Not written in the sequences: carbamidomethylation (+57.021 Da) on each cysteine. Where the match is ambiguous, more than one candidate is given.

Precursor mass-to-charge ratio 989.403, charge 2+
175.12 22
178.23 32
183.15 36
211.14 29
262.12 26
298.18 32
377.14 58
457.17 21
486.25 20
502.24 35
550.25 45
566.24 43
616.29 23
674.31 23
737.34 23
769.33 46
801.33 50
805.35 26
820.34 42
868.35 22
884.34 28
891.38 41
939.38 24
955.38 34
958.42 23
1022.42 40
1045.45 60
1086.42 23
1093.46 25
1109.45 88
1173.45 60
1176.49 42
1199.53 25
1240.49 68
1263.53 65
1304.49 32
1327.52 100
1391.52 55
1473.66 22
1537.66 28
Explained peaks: 175.12 [y1 +R]; 550.25 [y4 +PMM[Oxidation]]; 884.34 [y7 +GM[Dioxidation]N]; 955.38 [y8 +A]; 1086.42 [y9 +M]; 1173.45 [y10 +S]; 1304.49 [y11 +M]; 1391.52 [y12 +S]; 801.33 [y14 2+ +PL]; 262.12 [b2 +FN]; 377.14 [b3 +D]; 674.31 [b6 +PLS]; 805.35 [b7 +M]; 486.25 [y4-CH4SO]; 820.34 [y7-CH4SO]; 891.38 [y8-CH4SO]; 1022.42 [y9-CH4SO]; 1109.45 [y10-CH4SO]; 1240.49 [y11-CH4SO]; 1327.52 [y12-CH4SO]; 1537.66 [y14-CH4SO]; 769.33 [y14-CH4SO 2+]; 457.17 [b4-NH3]; 298.18 [internal-PLS]
Rank 1: FNDPLSMSMAGM[Dioxidation]NPMM[Oxidation]R
How sure: about even
Alternative assignments: FNDPLSMSMAGM[Dioxidation]NPM[Oxidation]MR - about even
Localization is not certain.
Measured neutral mass: 1976.791 Da

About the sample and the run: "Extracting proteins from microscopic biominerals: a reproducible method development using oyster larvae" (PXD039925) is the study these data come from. Taxonomy: Magallana hongkongensis. Experimental condition: material: larval shell; time: larva. Cleaved with trypsin. Spectra were acquired by HCD fragmentation; the instrument was Orbitrap Fusion Lumos.